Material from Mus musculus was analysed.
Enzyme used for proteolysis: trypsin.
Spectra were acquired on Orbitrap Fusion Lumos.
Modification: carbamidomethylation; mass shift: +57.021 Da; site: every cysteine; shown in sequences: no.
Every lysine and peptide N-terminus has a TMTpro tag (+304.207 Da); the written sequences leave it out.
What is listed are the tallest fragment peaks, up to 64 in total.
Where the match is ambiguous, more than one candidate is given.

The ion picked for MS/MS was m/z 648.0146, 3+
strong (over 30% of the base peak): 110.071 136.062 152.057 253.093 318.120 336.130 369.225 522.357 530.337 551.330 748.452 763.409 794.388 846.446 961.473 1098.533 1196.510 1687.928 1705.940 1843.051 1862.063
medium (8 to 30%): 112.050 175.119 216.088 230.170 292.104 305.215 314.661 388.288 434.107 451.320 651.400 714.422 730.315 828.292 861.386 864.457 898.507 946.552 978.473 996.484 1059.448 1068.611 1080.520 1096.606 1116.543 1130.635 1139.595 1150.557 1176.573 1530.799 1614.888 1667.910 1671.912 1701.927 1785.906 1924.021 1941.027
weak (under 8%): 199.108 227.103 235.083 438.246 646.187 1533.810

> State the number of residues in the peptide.
A total of 12 residues.

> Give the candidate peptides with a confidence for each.
1. RS[Phospho]PSPSPTPEAK: 0.95

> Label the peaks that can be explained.
- 305.215: intact tag
- 314.661: b2++
- 451.320: y1
- 522.357: y2
- 530.337: b2-H3PO4
- 651.400: y3
- 714.422: b4-H3PO4
- 748.452: y4
- 794.388: b4-H2O
- 898.507: b6-H3PO4
- 946.552: y6
- 978.473: b6-H2O
- 996.484: b6
- 1096.606: b8-H3PO4
- 1130.635: y8
- 1176.573: b8-H2O

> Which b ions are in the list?
b2 and b6.

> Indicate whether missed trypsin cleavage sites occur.
Missed after R1; count 1.